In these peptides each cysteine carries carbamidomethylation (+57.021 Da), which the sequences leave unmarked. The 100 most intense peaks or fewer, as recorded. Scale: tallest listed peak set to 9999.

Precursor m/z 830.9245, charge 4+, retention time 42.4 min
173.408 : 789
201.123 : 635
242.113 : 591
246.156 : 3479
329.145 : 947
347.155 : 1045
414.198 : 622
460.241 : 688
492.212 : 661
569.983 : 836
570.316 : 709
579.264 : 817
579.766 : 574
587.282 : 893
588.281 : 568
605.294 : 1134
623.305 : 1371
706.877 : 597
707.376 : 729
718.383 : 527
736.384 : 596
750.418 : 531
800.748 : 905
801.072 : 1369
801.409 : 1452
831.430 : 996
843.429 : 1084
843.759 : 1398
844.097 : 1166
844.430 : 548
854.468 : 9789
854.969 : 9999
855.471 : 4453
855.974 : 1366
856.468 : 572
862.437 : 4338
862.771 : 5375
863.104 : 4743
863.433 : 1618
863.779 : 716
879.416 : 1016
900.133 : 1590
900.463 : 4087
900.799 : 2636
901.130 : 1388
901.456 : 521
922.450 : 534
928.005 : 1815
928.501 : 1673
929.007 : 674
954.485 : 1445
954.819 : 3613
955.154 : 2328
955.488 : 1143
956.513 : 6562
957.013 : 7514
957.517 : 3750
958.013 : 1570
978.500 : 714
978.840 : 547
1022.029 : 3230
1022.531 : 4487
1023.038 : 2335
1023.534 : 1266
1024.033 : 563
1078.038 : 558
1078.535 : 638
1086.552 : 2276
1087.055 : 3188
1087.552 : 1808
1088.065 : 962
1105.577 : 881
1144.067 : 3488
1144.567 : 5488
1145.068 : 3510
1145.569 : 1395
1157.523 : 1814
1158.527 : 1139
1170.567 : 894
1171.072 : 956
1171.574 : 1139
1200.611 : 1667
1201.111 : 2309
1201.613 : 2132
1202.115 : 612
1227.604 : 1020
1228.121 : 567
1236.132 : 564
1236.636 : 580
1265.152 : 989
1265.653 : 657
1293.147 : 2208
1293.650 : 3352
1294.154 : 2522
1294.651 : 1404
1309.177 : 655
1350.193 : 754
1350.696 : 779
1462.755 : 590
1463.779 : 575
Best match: ISSTAYLGGALDEMGFPVVRPSGGHAIYLDAR, probability 99%
Formula: C148H230N40O45S
Calculated mass: 3319.6659 Da
Error: +0.9 ppm
Explained intensity: 85%
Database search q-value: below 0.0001
From protein: Tyrosine phenol-lyase (tpl, A0A0D8FQH8)
Residues: 320-351
Precursor neutral mass: 3319.669 Da
Residues whose order the peaks leave open: I1-S2, S3-A5, P17-V19, R20-A26, I27-D30, A31-R32
Interpreted peaks:
- 201.123: b2
- 242.113: internal-PSG
- 246.156: y2
- 347.155: internal-SSTA
- 460.241: b5
- 569.983: y16 3+
- 570.316: y16 3+ 13C
- 605.294: b6-H2O
- 623.305: b6
- 706.877: y13 2+
- 707.376: y13 2+ 13C
- 718.383: b7-H2O
- 736.384: b7
- 750.418: y6
- 800.748: y22 3+
- 843.429: y24 3+
- 843.759: y24 3+ 13C
- 844.097: y24 3+ 13C2
- 844.430: y24 3+ 13C3
- 854.468: y16 2+
- 854.969: y16 2+ 13C
- 855.471: y16 2+ 13C2
- 855.974: y16 2+ 13C3
- 862.437: y25 3+
- 862.771: y25 3+ 13C
- 863.104: y25 3+ 13C2
- 863.433: y25 3+ 13C3
- 900.133: y26 3+
- 900.463: y26 3+ 13C
- 900.799: y26 3+ 13C2
- 901.130: y26 3+ 13C3
- 928.005: y17 2+
- 928.501: y17 2+ 13C
- 929.007: y17 2+ 13C2
- 954.485: y27 3+
- 954.819: y27 3+ 13C
- 955.154: y27 3+ 13C2
- 955.488: y27 3+ 13C3
- 956.513: y18 2+
- 957.013: y18 2+ 13C
- 957.517: y18 2+ 13C2
- 958.013: y18 2+ 13C3
- 1022.029: y19 2+
- 1022.531: y19 2+ 13C
- 1023.038: y19 2+ 13C2
- 1023.534: y19 2+ 13C3
- 1078.038: y20-NH3 2+
- 1078.535: y20-NH3 2+ 13C
- 1086.552: y20 2+
- 1087.055: y20 2+ 13C
- 1087.552: y20 2+ 13C2
- 1144.067: y21 2+
- 1144.567: b23-H2O 2+
- 1145.068: b23-H2O 2+ 13C
- 1145.569: b23-H2O 2+ 13C2
- 1200.611: y22 2+
- 1201.111: y22 2+ 13C
- 1201.613: y22 2+ 13C2
- 1202.115: y22 2+ 13C3
- 1227.604: y23-NH3 2+
- 1236.132: y23 2+
- 1236.636: y23 2+ 13C
- 1293.147: y25 2+
- 1293.650: y25 2+ 13C
- 1294.154: y25 2+ 13C2
- 1294.651: y25 2+ 13C3

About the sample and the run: In terms of species, the sample is from Ferrimicrobium acidiphilum DSM 19497. The enzyme used for digestion was trypsin. Acquisition: HCD on Orbitrap Fusion.